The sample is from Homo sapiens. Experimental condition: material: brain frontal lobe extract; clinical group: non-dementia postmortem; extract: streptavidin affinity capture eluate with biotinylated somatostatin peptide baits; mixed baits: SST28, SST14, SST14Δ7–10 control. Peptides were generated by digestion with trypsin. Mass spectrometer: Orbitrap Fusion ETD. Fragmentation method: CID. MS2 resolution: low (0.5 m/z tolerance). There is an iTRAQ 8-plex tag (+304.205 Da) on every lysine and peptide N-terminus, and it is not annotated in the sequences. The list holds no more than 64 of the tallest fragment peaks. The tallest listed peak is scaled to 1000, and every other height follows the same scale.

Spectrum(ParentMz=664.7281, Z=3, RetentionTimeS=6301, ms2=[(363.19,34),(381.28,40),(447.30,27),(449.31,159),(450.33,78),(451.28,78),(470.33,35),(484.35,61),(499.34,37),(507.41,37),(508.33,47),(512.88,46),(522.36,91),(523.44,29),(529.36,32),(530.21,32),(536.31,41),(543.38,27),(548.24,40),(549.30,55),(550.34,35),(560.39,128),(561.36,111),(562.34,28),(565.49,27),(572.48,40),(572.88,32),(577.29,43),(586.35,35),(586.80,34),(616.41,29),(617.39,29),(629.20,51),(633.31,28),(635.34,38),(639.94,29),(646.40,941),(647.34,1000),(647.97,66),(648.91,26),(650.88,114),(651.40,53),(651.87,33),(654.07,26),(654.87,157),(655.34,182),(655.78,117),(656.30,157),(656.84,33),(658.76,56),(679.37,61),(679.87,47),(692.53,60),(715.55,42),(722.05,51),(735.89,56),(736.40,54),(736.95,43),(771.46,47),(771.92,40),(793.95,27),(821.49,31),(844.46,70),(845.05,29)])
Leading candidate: VLVVHDGFEGLAK 0.99
Mods: only the fixed ones; Molecular formula: C78[13C]14H150N22[15N]2O24; Calculated mass: 1991.1665 Da; Protein: ATP-dependent 6-phosphofructokinase, muscle type (PFKM, P08237); Taxon: Homo sapiens; Measured neutral mass: 1991.162 Da
Explained peaks:
- 451.28: y1
- 522.36: y2
- 523.44: y2 M+1
- 616.41: b3
- 635.34: y3
- 650.88: b9++
- 692.53: y4
- 715.55: b4
- 821.49: y5